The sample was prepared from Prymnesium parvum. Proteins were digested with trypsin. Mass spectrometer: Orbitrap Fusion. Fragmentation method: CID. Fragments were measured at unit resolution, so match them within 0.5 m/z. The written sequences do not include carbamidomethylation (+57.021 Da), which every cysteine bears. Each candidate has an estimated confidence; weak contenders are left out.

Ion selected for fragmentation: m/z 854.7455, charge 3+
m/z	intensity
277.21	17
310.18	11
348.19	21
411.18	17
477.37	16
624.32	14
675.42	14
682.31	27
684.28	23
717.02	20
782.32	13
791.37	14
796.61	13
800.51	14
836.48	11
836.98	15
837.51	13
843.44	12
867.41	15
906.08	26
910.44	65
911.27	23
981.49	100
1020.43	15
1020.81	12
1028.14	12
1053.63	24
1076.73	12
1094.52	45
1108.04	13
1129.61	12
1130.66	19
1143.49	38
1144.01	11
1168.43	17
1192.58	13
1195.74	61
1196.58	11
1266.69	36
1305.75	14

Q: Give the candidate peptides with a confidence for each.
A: YLAEFKDGEDKATIANNAAETYK
Reliability: 99%

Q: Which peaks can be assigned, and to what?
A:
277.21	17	b(2)+
310.18	11	y(2)+
348.19	21	b(3)+
411.18	17	y(3)+
477.37	16	b(4)+
624.32	14	b(5)+
675.42	14	b(12)-H2O++ or b(19)+++
682.31	27	y(6)+
684.28	23	b(12)++
717.02	20	n/a
782.32	13	n/a
791.37	14	b(14)++
796.61	13	n/a
800.51	14	n/a
836.48	11	n/a
836.98	15	n/a
837.51	13	n/a
843.44	12	n/a
867.41	15	b(7)+
906.08	26	y(17)++
910.44	65	y(8)+
911.27	23	y(8)+ isotope
981.49	100	y(9)+
1020.43	15	n/a
1020.81	12	n/a
1028.14	12	n/a
1053.63	24	b(9)+
1076.73	12	b(20)++
1094.52	45	y(10)+
1108.04	13	y(20)++
1129.61	12	n/a
1130.66	19	n/a
1143.49	38	y(21)++
1144.01	11	n/a
1168.43	17	b(10)+
1192.58	13	n/a
1195.74	61	y(11)+
1196.58	11	y(11)+ isotope
1266.69	36	y(12)+
1305.75	14	n/a

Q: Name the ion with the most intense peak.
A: That peak, m/z 981.49, is y(9)+: the last 9 residues (ANNAAETYK), charge 1+.